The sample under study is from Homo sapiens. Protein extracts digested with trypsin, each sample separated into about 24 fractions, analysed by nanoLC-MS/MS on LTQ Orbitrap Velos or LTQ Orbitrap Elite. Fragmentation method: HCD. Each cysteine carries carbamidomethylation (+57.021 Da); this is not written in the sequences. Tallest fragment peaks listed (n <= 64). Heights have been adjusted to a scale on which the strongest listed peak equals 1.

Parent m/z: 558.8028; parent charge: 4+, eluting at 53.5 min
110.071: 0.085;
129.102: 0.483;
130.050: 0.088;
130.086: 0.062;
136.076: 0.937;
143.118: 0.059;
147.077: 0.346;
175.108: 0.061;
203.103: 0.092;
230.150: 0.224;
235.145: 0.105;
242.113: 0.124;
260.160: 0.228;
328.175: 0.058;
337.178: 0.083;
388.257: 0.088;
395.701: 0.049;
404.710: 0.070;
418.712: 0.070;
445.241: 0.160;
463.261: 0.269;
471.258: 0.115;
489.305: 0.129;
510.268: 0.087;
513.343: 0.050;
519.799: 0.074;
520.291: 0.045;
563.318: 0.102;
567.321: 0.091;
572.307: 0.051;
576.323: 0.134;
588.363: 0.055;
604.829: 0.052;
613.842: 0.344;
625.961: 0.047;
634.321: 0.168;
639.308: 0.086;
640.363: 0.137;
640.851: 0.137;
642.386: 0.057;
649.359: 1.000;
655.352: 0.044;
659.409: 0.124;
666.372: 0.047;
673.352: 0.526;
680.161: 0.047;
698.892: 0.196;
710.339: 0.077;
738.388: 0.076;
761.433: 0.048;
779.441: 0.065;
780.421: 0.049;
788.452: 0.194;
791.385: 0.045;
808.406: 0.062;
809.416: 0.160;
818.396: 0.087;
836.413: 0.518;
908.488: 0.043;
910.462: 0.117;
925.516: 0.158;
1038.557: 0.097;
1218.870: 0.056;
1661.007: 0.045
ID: TTKNLDYVATSIHEAVTKIQ
Posterior probability: 99%
PTMs: none
Calculated mass: 2231.1798 Da
Error: +1.0 ppm
Intensity explained: 68%
Backbone bonds with an ion: 15 of 19
Protein match: Aspartate aminotransferase, cytoplasmic (GOT1, P17174)
Protein positions: 394-413
Taxon: Homo sapiens
Precursor neutral mass: 2231.182 Da
Ion assignments: y12++ at 649.359 | imm Y at 136.076 | b6 at 673.352 | b7 at 836.413 | y1 at 147.077 | y11++ at 613.842 | y8++ at 463.261 | y2 at 260.160 | internal TK at 230.150 | y13++ at 698.892 | y7 at 788.452 | b4 at 445.241 | y8 at 925.516 | y12-NH3++ at 640.851 | y4 at 489.305 | y6 at 659.409 | internal KNLD at 471.258 | y10++ at 563.318 | b2 at 203.103 | y3 at 388.257 | y1-NH3 at 130.050 | imm H at 110.071 | b6++ at 337.178 | y9++ at 519.799 | b7++ at 418.712 | a2 at 175.108 | b6-H2O++ at 328.175 | y6-NH3 at 642.386 | y14++ at 780.421 | y8-NH3 at 908.488